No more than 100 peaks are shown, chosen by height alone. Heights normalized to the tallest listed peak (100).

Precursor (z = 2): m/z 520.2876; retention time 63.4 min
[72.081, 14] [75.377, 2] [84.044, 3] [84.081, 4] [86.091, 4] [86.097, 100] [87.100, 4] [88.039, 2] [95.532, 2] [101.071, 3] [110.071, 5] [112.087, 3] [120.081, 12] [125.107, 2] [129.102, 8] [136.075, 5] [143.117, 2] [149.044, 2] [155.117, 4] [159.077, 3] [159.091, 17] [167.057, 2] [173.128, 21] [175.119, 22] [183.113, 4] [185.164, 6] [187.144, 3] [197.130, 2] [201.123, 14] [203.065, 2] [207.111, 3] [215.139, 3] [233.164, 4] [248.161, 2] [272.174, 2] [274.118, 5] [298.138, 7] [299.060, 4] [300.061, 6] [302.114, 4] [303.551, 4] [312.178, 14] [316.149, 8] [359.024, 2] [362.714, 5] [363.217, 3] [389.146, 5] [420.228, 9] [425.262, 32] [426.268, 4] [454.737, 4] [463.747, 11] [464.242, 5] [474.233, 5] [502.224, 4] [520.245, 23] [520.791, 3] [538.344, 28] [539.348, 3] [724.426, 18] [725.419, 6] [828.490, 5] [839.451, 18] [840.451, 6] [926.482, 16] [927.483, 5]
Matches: {"LSDWILHR": "near certain, 99%"}
Mods: none
Calculated mass: 1038.5611 Da
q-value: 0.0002
Source protein: Dimethylglycine dehydrogenase (DMGDH, F1MDJ6)
Organism: Bos taurus
Specificity: one end was not made by the enzyme
Identified fragments: imm L/I 86.10 | imm L/I 13C 87.10 | imm D 88.04 | imm H 110.07 | imm R-NH3 112.09 | imm W 159.09 | a2 173.13 | y1 175.12 | b2-H2O 183.11 | b2 201.12 | internal-SD 203.07 | internal-DW-CO 274.12 | b3-H2O 298.14 | internal-DW 302.11 | y2 312.18 | b3 316.15 | y5++ 362.71 | y5++ 13C 363.22 | internal-SDW 389.15 | y6++ 420.23 | y3 425.26 | y3 13C 426.27 | y7-H2O++ 454.74 | y7++ 463.75 | a4 474.23 | b4 502.22 | y4 538.34 | y4 13C 539.35 | y5 724.43 | y6 839.45 | y6 13C 840.45 | y7 926.48 | y7 13C 927.48

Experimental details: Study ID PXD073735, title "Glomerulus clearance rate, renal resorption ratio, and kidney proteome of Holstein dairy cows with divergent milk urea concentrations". The material is from Bos taurus. The sample: strain: German Holstein; material: kidney cortex and medulla; medium: total mixed ration, 15% crude protein. Protein cleavage by trypsin. Measurements were performed with Q Exactive HF as the instrument.